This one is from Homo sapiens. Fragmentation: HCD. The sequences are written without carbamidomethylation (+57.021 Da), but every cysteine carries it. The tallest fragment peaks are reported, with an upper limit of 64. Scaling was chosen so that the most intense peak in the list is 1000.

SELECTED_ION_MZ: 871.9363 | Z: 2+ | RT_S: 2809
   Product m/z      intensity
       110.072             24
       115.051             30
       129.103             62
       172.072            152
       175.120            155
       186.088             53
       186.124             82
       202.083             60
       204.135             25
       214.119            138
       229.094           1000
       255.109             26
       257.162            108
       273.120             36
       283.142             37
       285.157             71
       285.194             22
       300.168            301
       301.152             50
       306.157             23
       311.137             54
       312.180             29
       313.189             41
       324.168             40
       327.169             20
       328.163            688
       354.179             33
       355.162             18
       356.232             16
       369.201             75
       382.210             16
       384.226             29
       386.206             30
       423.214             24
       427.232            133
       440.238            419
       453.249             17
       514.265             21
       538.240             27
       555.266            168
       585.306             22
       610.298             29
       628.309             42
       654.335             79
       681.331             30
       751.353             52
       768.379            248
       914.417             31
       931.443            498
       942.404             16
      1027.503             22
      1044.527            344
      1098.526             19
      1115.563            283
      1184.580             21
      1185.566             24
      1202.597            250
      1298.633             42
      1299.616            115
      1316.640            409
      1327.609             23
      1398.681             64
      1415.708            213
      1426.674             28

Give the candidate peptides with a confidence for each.
[+43.0058]-AGGVVNSALYNVDAGHR
Est. probability: 99%

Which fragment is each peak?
{"y1": 175.12, "y2": 312.18, "y3": 369.20, "y4": 440.24, "y5": 555.27, "y6": 654.34, "y7": 768.38, "y8": 931.44, "y9": 1044.53, "y10": 1115.56, "y11": 1202.60, "y12": 1316.64, "y13": 1415.71, "b1": 115.05, "b2": 172.07, "b3": 229.09, "b4": 328.16, "b5": 427.23, "b7": 628.31, "y4-NH3": 423.21, "y5-NH3": 538.24, "y7-NH3": 751.35, "y8-NH3": 914.42, "y9-NH3": 1027.50, "y11-H2O": 1184.58, "y11-NH3": 1185.57, "y12-H2O": 1298.63, "y12-NH3": 1299.62, "y13-NH3": 1398.68, "b7-H2O": 610.30, "b8-H2O": 681.33, "a4": 300.17, "int VN-CO": 186.12, "int NS": 202.08, "int VN": 214.12, "int NSA-H2O": 255.11, "int NSA": 273.12, "int VNS-H2O": 283.14, "int VNS": 301.15, "int VVN": 313.19, "int NSAL": 386.21, "immonium H": 110.07}

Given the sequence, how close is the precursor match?
The error is +4.8 ppm relative to the theoretical m/z of 871.9321.

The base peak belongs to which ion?
That's b3 at m/z 229.094, in other words the first 3 residues (AGG), charge 1+.

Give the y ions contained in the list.
y1, y2, y3, y4, y5, y6, y7, y8, y9, y10, y11, y12 and y13.

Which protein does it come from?
Prohibitin 1 (PHB1, P35232), residues 19 to 35.